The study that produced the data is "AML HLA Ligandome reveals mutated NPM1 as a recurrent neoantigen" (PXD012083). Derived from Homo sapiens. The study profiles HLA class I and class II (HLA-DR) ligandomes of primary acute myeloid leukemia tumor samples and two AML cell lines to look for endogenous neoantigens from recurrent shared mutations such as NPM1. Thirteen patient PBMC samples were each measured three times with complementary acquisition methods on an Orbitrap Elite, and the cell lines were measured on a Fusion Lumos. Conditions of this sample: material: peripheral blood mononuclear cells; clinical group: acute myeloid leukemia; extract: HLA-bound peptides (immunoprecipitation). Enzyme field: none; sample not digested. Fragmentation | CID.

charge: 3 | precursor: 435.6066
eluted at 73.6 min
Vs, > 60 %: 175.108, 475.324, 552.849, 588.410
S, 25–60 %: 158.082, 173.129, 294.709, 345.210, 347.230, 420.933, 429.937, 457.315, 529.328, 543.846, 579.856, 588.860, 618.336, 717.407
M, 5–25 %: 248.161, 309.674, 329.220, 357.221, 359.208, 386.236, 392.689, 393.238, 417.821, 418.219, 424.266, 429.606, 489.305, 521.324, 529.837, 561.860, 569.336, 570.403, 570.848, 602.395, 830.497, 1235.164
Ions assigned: y2+ +TK (248.16) | y3+ +V (347.23) | y4+ +K (475.32) | y5+ +L (588.41) | y5++ (294.71) | y9++ (552.85) | b3+ +TVR (357.22) | b5+ +FN (618.34) | b5++ (309.67) | b6+ +V (717.41) | b6++ (359.21) | b7+ +L (830.50) | b9++ +KV (529.33) | b10++ +T (579.86) | y3-H2O+ (329.22) | y4-H2O+ (457.32) | y5-H2O+ (570.40) | y9-H2O++ (543.85) | b10-H2O++ (570.85) | a2+ (173.13) | parent-H2O+++ (429.61) | parent-NH3+++ (429.94) | RFN internal (418.22)
Best match: TVRFNVLKVTK
Assignment confidence: 0.99
Modified residues: none; Monoisotopic mass: 1303.7976 Da; Mass error: +0.3 ppm; Share of listed intensity explained: 62%; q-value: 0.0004; Protein: Small ribosomal subunit protein uS17 (RPS11, P62280); Residues: 137-147; Organism: Homo sapiens; Neutral mass: 1303.798 Da; Stretches of unproven order: T1-V2, F4-N5